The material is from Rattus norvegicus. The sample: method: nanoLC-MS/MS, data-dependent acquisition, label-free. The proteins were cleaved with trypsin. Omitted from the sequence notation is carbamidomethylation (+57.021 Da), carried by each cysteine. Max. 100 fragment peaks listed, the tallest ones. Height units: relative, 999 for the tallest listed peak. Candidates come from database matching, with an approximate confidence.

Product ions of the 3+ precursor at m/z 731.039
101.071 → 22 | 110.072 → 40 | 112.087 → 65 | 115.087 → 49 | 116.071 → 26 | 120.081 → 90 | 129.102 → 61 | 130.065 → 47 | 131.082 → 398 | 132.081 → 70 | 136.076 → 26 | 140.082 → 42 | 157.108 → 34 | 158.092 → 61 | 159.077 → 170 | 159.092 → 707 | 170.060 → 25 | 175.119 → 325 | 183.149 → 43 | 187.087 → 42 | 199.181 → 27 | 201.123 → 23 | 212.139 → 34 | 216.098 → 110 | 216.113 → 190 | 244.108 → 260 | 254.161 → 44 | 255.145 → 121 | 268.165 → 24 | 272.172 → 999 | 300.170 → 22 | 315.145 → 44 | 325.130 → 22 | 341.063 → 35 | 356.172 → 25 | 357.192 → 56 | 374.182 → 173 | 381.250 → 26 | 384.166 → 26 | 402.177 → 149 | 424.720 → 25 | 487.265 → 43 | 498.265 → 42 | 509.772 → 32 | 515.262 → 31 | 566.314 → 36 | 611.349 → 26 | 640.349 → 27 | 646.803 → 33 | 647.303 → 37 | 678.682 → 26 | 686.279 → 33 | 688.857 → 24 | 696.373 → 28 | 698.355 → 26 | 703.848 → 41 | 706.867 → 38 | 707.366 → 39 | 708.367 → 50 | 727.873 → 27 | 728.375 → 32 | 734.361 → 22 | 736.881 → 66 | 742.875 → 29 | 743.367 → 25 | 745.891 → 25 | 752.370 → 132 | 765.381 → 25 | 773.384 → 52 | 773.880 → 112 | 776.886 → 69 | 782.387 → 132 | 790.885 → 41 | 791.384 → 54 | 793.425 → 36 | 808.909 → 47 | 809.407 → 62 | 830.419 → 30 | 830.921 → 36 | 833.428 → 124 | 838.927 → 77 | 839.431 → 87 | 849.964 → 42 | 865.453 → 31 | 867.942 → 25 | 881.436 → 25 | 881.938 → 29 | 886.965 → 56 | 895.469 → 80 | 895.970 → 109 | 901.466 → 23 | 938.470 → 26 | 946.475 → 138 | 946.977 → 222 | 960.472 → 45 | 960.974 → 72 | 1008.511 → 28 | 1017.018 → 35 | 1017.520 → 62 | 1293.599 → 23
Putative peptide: not identified